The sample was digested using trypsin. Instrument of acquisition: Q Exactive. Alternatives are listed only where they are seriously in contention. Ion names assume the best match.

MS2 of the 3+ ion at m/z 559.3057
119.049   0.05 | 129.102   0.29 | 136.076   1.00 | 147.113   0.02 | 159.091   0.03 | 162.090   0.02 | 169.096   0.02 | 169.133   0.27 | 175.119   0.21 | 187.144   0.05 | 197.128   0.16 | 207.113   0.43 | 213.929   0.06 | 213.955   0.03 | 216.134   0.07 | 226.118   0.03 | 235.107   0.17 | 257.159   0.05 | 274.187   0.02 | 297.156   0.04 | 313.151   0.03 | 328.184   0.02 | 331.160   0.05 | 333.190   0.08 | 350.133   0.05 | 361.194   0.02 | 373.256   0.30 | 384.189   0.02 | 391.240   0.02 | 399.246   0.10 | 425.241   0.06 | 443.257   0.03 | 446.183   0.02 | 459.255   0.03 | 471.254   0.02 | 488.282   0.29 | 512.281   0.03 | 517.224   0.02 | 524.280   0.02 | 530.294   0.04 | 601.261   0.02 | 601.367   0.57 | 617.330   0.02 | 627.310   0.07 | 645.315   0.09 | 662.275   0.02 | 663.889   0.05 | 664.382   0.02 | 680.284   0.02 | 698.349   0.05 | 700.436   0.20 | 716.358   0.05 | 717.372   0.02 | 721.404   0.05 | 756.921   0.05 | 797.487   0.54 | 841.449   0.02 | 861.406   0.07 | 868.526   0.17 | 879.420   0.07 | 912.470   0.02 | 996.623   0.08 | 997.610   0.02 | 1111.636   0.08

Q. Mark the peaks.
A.
* 175.119 = y_1 +R
* 274.187 = y_2 +V
* 373.256 = y_3 +V
* 488.282 = y_4 +D
* 601.367 = y_5 +I
* 700.436 = y_6 +V
* 797.487 = y_7 +P
* 399.246 = y_7^2+
* 868.526 = y_8 +A
* 996.623 = y_9 +K
* 1111.636 = y_10 +D
* 663.889 = y_12^2+ +SK
* 721.404 = y_13^2+ +D
* 756.921 = y_14^2+ +A
* 235.107 = b_2 +YA
* 350.133 = b_3 +D
* 680.284 = b_6 +SKD
* 879.420 = b_8 +KA
* 257.159 = y_2-17
* 471.254 = y_4-17
* 662.275 = b_6-18
* 861.406 = b_8-18
* 207.113 = a_2
* 169.096 = internal AP
* 169.133 = internal PV-28
* 197.128 = internal PV
* 216.134 = internal SK
* 313.151 = internal DSK-18
* 328.184 = internal VID
* 331.160 = internal DSK
* 425.241 = internal PVID
* 459.255 = internal SKDK
* 136.076 = Imm-Y

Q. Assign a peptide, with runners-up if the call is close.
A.
1. YADSKDKAPVIDVVR (99%)

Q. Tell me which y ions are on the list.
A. y1, y2, y3, y4, y5, y6, y7, y8, y9, y10, y12, y13 and y14.

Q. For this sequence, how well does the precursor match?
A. Theoretical m/z 559.3053; mass error +0.7 ppm.

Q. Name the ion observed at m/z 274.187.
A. m/z 274.187 is due to y_2, that is, the last 2 residues (VR), charge 1+.